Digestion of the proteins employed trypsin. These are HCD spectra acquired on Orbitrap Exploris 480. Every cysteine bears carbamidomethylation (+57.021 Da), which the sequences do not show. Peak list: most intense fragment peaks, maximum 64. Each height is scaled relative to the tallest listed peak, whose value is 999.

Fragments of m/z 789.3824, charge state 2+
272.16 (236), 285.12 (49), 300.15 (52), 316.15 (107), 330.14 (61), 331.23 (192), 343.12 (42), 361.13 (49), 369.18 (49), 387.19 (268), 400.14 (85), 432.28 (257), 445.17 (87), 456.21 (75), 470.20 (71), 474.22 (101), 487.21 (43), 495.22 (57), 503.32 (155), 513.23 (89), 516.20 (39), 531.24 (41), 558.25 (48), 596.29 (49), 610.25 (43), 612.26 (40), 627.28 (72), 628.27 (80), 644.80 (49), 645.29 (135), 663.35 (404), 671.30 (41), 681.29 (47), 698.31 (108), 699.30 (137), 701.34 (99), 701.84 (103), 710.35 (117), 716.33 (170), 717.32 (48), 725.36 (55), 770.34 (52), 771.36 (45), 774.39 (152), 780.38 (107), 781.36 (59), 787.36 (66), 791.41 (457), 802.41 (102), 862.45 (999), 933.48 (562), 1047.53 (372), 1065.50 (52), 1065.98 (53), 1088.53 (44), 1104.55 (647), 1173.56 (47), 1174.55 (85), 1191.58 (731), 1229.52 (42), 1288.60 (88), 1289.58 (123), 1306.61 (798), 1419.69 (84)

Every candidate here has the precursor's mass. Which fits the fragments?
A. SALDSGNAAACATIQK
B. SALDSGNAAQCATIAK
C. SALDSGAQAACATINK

B; SALDSGNAAQCATIAK. For the b and y ions, the match counts are 17 for A, 21 for B and 11 for C.

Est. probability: 0.99
Labelled peaks: 272.16 = b3, 300.15 = int(ALD), 316.15 = int(LDS), 330.14 = int(SGNA), 331.23 = y3, 369.18 = b4-H2O, 387.19 = b4, 432.28 = y4, 456.21 = b5-H2O, 474.22 = b5, 503.32 = y5, 513.23 = b6-H2O, 531.24 = b6, 596.29 = y12^2, 627.28 = b7-H2O, 644.80 = y13-H2O^2, 645.29 = b7, 663.35 = y6, 698.31 = b8-H2O, 699.30 = b8-NH3, 701.34 = y14-H2O^2, 701.84 = y14-NH3^2, 710.35 = y14^2, 716.33 = b8, 770.34 = b9-NH3, 774.39 = y7-NH3, 780.38 = precursor-H2O^2, 787.36 = b9, 791.41 = y7, 862.45 = y8, 933.48 = y9, 1047.53 = y10, 1104.55 = y11, 1173.56 = y12-H2O, 1174.55 = y12-NH3, 1191.58 = y12, 1229.52 = b13-H2O, 1288.60 = y13-H2O, 1289.58 = y13-NH3, 1306.61 = y13, 1419.69 = y14